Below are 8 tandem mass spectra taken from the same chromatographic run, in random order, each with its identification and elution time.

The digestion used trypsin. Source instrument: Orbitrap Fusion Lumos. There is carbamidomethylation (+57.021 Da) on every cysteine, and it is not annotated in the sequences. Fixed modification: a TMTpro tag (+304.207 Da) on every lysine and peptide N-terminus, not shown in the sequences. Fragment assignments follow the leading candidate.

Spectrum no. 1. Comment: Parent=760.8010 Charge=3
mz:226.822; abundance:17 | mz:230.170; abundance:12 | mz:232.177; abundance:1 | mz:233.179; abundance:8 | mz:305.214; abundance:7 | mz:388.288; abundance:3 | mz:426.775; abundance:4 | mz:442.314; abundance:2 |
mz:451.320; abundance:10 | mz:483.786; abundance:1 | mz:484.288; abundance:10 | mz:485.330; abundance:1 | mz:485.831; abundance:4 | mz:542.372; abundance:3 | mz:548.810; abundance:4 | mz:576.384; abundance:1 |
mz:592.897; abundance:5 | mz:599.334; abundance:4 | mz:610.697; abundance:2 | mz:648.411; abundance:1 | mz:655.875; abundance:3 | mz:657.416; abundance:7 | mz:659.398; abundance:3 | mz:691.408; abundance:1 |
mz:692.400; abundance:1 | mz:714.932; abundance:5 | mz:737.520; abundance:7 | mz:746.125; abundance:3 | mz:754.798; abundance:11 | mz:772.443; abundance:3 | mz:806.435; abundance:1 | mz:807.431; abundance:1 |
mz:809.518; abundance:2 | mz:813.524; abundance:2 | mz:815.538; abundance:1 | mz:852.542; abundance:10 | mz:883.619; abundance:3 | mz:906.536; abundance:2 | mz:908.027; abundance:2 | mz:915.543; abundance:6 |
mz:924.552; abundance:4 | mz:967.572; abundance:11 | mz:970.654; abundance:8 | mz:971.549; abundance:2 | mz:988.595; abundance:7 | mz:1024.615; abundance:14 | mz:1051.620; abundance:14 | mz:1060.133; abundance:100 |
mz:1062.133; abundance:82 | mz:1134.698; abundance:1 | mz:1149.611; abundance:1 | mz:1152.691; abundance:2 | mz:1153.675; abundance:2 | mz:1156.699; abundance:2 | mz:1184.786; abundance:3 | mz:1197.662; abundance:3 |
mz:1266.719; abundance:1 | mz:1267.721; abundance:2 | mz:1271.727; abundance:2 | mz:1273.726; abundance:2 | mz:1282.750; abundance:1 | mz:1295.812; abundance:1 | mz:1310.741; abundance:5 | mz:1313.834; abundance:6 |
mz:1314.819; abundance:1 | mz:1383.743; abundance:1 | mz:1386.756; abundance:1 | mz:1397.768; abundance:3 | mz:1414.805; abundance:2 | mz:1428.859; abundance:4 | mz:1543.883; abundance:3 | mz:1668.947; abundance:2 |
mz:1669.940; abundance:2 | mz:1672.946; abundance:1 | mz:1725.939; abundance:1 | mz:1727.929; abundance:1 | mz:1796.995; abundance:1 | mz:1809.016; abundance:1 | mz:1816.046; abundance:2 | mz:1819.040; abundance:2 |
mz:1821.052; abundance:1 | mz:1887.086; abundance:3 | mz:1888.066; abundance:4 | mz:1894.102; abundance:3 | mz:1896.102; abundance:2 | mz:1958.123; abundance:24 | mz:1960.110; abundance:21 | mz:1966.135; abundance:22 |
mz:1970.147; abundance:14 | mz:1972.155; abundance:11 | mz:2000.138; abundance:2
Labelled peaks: [(451.320, "y1"), (883.619, "y2"), (442.314, "y2++"), (970.654, "y3"), (485.831, "y3++"), (542.372, "y4++"), (1184.786, "y5"), (592.897, "y5++"), (1313.834, "y6"), (657.416, "y6++"), (1428.859, "y7"), (714.932, "y7++"), (1543.883, "y8"), (772.443, "y8++"), (737.520, "b1"), (852.542, "b2"), (426.775, "b2++"), (967.572, "b3"), (484.288, "b3++"), (548.810, "b4++"), (1197.662, "b5"), (599.334, "b5++"), (1310.741, "b6"), (655.875, "b6++"), (1397.768, "b7"), (915.543, "b8++"), (1295.812, "y6-H2O"), (648.411, "y6-H2O++"), (906.536, "b8-H2O++"), (1282.750, "a6"), (754.798, "parent-H2O+++"), (305.214, "intact tag")]
Sequence: KDDETLSKK [0.99]
Retention time: 45.5 min

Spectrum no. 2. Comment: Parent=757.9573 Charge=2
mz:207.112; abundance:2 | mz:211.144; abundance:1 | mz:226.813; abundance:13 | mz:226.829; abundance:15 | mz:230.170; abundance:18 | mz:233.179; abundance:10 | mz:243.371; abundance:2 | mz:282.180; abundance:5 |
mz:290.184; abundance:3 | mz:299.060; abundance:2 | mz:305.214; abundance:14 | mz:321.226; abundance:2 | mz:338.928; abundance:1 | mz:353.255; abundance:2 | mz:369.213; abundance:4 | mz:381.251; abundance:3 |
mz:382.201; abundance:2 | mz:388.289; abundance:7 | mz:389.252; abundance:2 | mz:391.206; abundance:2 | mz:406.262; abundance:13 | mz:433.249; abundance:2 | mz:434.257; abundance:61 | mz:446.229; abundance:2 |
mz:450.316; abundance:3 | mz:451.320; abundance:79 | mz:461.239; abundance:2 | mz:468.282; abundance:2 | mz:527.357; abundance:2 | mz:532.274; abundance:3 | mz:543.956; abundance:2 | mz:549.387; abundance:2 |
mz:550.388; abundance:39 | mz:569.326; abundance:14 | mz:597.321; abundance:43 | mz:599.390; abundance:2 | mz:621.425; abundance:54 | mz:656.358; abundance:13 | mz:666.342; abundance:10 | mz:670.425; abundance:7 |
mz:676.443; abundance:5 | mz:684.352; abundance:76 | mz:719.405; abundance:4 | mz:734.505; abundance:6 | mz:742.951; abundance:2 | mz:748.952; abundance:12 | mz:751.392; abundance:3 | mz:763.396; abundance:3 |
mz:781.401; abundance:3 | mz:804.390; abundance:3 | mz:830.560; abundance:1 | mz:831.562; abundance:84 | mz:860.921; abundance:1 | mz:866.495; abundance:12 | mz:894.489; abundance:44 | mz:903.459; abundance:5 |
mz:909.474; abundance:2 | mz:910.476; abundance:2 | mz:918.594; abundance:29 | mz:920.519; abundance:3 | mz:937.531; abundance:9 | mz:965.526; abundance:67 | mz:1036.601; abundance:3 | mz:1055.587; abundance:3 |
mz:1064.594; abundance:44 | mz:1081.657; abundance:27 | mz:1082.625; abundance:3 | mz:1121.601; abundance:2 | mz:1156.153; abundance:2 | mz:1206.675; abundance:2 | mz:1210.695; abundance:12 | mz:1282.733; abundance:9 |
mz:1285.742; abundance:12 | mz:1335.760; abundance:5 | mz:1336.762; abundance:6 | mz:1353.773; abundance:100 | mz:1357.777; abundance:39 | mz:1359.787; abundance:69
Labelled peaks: [(451.320, "y1"), (550.388, "y2"), (621.425, "y3"), (734.505, "y4"), (831.562, "y5"), (918.594, "y6"), (1081.657, "y7"), (434.257, "b1"), (597.321, "b2"), (684.352, "b3"), (781.401, "b4"), (894.489, "b5"), (965.526, "b6"), (1064.594, "b7"), (666.342, "b3-H2O"), (763.396, "b4-H2O"), (406.262, "a1"), (569.326, "a2"), (656.358, "a3"), (866.495, "a5"), (937.531, "a6"), (1036.601, "a7"), (748.952, "parent-H2O++"), (211.144, "int. PL"), (282.180, "int. PLA"), (369.213, "int. SPLA"), (381.251, "int. PLAV"), (461.239, "int. YSPL"), (305.214, "intact tag")]
Sequence: EYSPLAVK [0.99]
Retention time: 63.3 min

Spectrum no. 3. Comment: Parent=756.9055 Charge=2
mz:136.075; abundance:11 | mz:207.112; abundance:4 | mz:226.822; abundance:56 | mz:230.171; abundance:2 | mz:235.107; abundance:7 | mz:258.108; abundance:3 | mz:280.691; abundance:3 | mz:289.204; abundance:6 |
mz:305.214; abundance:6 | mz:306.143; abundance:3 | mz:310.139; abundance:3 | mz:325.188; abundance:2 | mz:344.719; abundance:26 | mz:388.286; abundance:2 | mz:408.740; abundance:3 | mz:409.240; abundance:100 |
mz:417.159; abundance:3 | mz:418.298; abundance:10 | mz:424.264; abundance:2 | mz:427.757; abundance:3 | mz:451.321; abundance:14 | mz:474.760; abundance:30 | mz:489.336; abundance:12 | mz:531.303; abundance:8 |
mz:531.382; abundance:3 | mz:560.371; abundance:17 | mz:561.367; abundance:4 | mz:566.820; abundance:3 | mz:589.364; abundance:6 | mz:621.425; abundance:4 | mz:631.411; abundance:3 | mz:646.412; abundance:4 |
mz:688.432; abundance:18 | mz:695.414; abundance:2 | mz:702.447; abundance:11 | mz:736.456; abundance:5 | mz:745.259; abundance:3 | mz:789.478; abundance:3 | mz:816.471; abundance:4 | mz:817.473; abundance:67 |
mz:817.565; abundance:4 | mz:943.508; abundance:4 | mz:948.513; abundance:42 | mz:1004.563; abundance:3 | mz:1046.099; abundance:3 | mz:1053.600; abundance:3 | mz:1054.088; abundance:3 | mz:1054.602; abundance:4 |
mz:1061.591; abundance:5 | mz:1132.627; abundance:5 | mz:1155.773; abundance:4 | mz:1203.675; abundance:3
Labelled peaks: [(310.139, "y3"), (418.298, "b1"), (489.336, "b2"), (560.371, "b3"), (688.432, "b4"), (817.473, "b5"), (948.513, "b6"), (1061.591, "b7"), (1132.627, "b8"), (1203.675, "b9"), (789.478, "a5"), (306.143, "int. AAY"), (136.075, "immonium Y"), (305.214, "intact tag")]
Sequence: LAAQEMLAAYAG [0.99]
Retention time: 85.1 min

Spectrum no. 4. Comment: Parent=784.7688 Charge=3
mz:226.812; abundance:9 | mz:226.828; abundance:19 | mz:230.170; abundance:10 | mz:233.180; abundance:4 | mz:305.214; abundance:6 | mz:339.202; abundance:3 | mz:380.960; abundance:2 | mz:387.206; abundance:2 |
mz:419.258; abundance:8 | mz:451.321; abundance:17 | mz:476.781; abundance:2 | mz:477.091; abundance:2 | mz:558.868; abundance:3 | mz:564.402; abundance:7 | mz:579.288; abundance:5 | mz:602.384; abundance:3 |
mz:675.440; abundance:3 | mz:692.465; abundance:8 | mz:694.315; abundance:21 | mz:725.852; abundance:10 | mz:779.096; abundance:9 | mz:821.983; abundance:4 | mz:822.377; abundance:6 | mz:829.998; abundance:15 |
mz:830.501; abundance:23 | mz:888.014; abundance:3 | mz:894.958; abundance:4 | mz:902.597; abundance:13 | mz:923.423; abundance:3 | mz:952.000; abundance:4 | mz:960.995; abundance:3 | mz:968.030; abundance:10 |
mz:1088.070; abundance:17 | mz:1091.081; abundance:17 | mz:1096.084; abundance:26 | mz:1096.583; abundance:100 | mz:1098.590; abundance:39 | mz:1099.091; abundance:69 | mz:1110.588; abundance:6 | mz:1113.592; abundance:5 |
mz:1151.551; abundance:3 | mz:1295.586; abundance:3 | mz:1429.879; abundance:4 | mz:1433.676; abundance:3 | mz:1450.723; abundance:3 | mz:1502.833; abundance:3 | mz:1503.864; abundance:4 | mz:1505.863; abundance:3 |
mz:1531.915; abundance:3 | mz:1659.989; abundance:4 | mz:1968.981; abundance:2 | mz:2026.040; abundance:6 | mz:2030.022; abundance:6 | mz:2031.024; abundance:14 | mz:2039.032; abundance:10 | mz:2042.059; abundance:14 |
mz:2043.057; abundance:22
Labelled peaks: [(451.321, "y1"), (564.402, "y2"), (692.465, "y3"), (902.597, "y5"), (1429.879, "y11"), (829.998, "y13++"), (419.258, "b1"), (579.288, "b2"), (694.315, "b3"), (822.377, "b4"), (923.423, "b5"), (1450.723, "b11"), (725.852, "b11++"), (894.958, "b14++"), (675.440, "y3-NH3"), (1433.676, "b11-NH3"), (779.096, "parent-NH3+++"), (339.202, "int. PLQ"), (305.214, "intact tag"), (830.501, "y13++ isotope")]
Sequence: NCDQTGGLSGRPLQLK [0.99]
Retention time: 56.6 min

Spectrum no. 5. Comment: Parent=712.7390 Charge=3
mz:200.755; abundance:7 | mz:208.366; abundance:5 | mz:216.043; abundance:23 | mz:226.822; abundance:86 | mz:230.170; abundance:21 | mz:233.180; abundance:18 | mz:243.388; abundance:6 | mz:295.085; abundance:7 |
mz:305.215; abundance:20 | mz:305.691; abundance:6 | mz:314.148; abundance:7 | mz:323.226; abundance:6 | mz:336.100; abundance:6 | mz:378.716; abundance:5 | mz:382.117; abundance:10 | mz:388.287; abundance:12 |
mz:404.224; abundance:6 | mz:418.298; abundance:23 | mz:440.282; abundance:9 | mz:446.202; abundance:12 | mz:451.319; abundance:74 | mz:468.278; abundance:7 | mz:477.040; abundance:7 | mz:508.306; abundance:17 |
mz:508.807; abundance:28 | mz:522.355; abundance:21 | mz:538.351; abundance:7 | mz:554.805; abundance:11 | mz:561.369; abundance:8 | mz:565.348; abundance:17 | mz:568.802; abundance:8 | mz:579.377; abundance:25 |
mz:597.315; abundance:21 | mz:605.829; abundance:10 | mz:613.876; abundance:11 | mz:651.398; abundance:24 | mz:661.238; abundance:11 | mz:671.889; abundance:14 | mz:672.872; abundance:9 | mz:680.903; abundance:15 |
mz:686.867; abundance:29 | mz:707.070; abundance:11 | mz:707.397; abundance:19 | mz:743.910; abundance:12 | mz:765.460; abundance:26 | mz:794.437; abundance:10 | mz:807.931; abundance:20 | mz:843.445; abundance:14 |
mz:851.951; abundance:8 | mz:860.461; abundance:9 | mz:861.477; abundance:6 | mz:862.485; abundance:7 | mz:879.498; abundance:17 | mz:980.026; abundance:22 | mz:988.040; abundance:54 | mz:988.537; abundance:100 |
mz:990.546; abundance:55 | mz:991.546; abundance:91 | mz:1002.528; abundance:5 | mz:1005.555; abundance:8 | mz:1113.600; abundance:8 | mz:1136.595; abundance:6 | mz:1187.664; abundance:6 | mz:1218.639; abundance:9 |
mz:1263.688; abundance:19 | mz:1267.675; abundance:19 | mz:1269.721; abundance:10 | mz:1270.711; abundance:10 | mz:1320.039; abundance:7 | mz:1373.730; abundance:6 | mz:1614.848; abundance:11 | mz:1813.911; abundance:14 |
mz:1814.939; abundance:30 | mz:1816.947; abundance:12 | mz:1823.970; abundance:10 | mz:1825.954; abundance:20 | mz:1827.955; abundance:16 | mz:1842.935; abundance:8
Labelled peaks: [(451.319, "y1"), (522.355, "y2"), (651.398, "y3"), (671.889, "y9++"), (418.298, "b1"), (794.437, "b4"), (1136.595, "b7"), (568.802, "b7++"), (686.867, "b9++"), (1614.848, "b11"), (807.931, "b11++"), (843.445, "b12++"), (1218.639, "b8-NH3"), (305.215, "intact tag")]
Sequence: IFNDRGEVHIEAK [0.99]
Retention time: 59.2 min

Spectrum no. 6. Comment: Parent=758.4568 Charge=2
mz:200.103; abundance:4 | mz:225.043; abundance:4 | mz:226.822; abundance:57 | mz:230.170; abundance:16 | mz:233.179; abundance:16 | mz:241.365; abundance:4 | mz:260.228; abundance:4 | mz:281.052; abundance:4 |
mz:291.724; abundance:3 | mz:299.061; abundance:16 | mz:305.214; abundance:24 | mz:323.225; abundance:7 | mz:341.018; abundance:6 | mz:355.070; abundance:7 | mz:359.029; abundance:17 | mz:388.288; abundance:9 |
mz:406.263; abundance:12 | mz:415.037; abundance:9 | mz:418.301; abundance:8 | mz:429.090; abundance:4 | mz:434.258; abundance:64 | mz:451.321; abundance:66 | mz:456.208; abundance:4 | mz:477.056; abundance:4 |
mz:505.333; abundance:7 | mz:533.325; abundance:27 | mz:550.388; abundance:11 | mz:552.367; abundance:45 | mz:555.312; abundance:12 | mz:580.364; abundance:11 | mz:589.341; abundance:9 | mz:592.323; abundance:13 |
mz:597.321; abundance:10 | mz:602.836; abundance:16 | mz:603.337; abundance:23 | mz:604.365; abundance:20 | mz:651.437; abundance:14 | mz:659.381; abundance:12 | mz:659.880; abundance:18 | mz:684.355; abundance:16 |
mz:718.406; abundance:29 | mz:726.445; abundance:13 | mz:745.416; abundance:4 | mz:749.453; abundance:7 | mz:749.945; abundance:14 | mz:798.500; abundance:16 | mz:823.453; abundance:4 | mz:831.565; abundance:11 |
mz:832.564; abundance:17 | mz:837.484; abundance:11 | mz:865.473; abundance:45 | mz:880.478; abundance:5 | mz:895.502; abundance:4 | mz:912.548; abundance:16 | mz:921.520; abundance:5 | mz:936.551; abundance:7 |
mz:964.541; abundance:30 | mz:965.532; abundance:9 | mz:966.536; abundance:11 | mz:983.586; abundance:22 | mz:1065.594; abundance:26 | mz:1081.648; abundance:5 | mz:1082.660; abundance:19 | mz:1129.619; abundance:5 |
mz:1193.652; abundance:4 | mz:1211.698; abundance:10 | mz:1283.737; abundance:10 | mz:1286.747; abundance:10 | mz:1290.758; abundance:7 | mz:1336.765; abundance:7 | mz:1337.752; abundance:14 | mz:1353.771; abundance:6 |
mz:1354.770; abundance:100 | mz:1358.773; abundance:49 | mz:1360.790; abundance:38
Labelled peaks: [(451.321, "y1"), (552.367, "y2"), (651.437, "y3"), (798.500, "y4"), (912.548, "y5"), (983.586, "y6"), (1082.660, "y7"), (434.258, "b1"), (533.325, "b2"), (604.365, "b3"), (718.406, "b4"), (865.473, "b5"), (964.541, "b6"), (1065.594, "b7"), (406.263, "a1"), (505.333, "a2"), (837.484, "a5"), (936.551, "a6"), (749.453, "parent-H2O++"), (749.945, "parent-NH3++"), (305.214, "intact tag")]
Sequence: EVANFVTK [0.99]
Retention time: 63.7 min

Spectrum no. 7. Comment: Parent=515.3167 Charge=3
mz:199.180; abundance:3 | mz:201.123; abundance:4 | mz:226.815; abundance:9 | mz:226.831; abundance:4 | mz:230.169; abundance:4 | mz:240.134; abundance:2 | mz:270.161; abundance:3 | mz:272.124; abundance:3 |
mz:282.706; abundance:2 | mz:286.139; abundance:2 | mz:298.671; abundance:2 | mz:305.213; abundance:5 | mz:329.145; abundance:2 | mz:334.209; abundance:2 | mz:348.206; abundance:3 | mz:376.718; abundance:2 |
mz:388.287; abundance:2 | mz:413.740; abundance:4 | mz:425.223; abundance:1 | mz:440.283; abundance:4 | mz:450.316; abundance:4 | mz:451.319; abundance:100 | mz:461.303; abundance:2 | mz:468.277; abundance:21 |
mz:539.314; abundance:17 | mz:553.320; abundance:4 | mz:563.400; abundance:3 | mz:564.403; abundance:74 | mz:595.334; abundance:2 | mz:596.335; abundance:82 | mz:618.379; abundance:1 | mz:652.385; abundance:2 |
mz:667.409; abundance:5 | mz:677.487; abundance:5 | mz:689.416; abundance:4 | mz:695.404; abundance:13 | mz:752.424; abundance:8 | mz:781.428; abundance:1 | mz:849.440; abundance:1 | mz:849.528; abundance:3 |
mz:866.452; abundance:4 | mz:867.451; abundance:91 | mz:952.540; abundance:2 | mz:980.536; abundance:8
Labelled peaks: [(451.319, "y1"), (564.403, "y2"), (282.706, "y2++"), (677.487, "y3"), (849.528, "y5"), (468.277, "b1"), (539.314, "b2"), (596.335, "b3"), (695.404, "b4"), (752.424, "b5"), (867.451, "b6"), (980.536, "b7"), (849.440, "b6-H2O"), (440.283, "a1"), (667.409, "a4"), (952.540, "a7"), (272.124, "int. VGD"), (286.139, "int. GDI"), (329.145, "int. GVGD"), (305.213, "intact tag")]
Sequence: YAGVGDIIK [0.99]
Probable co-eluting peptide: AELAHLPQLEVGAHLR [z=4] - y5 553.320, b3 618.379, y6 652.385, b4 689.416, y7 781.428
Retention time: 69.8 min

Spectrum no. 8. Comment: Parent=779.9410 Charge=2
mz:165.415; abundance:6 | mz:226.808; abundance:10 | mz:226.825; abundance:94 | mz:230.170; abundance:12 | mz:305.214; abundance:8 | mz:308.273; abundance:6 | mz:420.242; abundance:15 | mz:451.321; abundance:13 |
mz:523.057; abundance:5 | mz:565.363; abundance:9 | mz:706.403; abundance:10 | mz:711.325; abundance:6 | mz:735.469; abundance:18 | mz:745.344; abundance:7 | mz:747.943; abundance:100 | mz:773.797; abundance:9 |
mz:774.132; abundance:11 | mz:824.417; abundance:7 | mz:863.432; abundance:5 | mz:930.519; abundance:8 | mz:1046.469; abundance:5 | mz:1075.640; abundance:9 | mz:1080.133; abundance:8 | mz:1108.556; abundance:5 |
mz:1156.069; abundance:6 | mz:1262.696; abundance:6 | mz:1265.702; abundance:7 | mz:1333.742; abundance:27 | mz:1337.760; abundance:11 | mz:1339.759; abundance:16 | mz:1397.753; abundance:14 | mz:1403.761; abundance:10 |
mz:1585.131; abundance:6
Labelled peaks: [(451.321, "y1"), (565.363, "y2"), (735.469, "y4"), (420.242, "b1"), (711.325, "b4"), (824.417, "b5"), (1108.556, "b8"), (1075.640, "y8-CH4SO"), (863.432, "b6-H2O"), (930.519, "b7-CH4SO"), (747.943, "parent-CH4SO++"), (305.214, "intact tag")]
Sequence: DGSM(+15.99)IGLNK [0.99]
Retention time: 52.2 min